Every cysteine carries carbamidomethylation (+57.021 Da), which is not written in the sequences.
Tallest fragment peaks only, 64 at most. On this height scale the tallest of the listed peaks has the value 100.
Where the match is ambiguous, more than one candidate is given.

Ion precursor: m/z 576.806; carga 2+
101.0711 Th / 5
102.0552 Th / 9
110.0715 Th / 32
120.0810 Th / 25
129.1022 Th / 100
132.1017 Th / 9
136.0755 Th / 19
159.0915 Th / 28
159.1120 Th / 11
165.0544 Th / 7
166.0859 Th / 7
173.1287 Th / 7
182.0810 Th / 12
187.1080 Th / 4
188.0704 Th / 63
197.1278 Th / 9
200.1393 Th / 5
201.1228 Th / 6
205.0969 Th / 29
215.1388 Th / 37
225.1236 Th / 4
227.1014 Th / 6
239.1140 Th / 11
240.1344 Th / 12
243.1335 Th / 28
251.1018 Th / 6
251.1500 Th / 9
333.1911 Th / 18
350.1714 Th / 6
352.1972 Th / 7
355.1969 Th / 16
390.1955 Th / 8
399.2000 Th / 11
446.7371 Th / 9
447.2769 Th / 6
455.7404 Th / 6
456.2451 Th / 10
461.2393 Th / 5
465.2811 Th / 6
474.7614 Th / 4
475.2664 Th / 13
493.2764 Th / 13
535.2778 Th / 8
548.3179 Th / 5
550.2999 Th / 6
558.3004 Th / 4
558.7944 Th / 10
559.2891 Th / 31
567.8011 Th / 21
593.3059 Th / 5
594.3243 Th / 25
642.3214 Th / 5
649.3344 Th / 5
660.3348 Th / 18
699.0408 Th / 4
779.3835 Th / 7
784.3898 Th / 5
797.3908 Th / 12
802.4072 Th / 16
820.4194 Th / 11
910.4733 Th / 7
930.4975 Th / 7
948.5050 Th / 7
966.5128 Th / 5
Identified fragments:
* 205.0969 = y1 +W
* 333.1911 = y2 +K
* 559.2891 = y4 +PE
* 660.3348 = y5 +T
* 797.3908 = y6 +H
* 399.2000 = y6^2+
* 910.4733 = y7 +L
* 455.7404 = y7^2+
* 243.1335 = b2 +EL
* 493.2764 = b4 +LH
* 594.3243 = b5 +T
* 820.4194 = b7 +PE
* 948.5050 = b8 +K
* 474.7614 = b8^2+
* 642.3214 = y5-18
* 779.3835 = y6-18
* 390.1955 = y6-18^2+
* 446.7371 = y7-18^2+
* 225.1236 = b2-18
* 475.2664 = b4-18
* 802.4072 = b7-18
* 930.4975 = b8-18
* 102.0552 = a1
* 215.1388 = a2
* 465.2811 = a4
* 567.8011 = p-18^2+
* 227.1014 = int. PE
* 239.1140 = int. HT
* 251.1500 = int. LH
* 352.1972 = int. LHT
* 355.1969 = int. PEK
* 456.2451 = int. TPEK
* 110.0715 = immonium H
* 159.0915 = immonium W
Interpretation: ELLHTPEKW
Probability: 0.99
Runners-up: none found
Mods: none; Formula: C54H81N13O15; Matched intensity: 56%; Backbone bonds with an ion: 6 of 8; Source protein: Epoxide hydrolase 1 (EPHX1, P07099); Location: 404-412

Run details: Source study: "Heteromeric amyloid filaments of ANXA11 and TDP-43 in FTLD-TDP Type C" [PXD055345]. The sample derives from Homo sapiens. Sarkosyl-insoluble filaments were extracted from cortex of individuals with FTLD-TDP Type C and analysed by chymotryptic peptide mass spectrometry. The aim was to identify the proteins that make up the filaments, including ANXA11 together with TDP-43. Runs are STAGE-tip peptide fractions from two individuals. The sample: material: prefrontal cortex, sarkosyl-insoluble filament extract; clinical group: FTLD-TDP type C; extract: sarkosyl-insoluble, chymotrypsin digest; fraction: 2. For digestion, chymotrypsin was used. Recorded with HCD fragmentation (instrument: Q Exactive Plus).